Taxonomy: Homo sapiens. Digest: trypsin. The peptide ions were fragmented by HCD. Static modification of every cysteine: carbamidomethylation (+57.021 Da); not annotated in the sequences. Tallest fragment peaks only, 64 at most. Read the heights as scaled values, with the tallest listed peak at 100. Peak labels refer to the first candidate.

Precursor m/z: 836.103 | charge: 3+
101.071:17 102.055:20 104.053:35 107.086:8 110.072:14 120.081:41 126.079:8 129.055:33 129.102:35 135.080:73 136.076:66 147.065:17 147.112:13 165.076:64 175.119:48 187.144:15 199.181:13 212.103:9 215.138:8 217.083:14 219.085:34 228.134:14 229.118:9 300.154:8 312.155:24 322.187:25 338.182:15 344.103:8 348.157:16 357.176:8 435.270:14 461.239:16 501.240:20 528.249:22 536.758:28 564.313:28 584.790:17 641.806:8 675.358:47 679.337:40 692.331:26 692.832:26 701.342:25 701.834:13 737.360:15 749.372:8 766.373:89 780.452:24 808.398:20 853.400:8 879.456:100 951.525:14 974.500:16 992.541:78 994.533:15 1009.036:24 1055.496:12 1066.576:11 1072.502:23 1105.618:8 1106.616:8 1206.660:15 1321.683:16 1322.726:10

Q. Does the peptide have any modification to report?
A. No, none to report.

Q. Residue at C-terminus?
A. Arginine, R.

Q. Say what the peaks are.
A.
879.456,y7
766.373,y6
992.541,y8
175.119,y1
120.081,immonium F
679.337,y5
104.053,immonium M
536.758,b10(2+)
564.313,y4
692.832,b13-H2O(2+) 13C
692.331,b13-H2O(2+)
701.342,b13(2+)
322.187,y2
1072.502,b10
528.249,b10-NH3(2+)
501.240,b9(2+)
102.055,immonium E
101.071,a1
584.790,b11-NH3(2+)
1321.683,y11
1206.660,y10
187.144,int. TL-CO
435.270,y3
217.083,int. DT
228.134,b2
229.118,int. VE
1106.616,y9 13C
641.806,b12-H2O(2+)
215.138,int. TL
749.372,b14-NH3(2+)
357.176,b3
300.154,int. AID
853.400,b8-NH3
1105.618,y9

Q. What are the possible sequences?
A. QVEKANEAMAIDTLLISDELFR (99%)

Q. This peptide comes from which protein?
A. Protein pelota homolog (PELO, Q9BRX2), residues 298 to 319.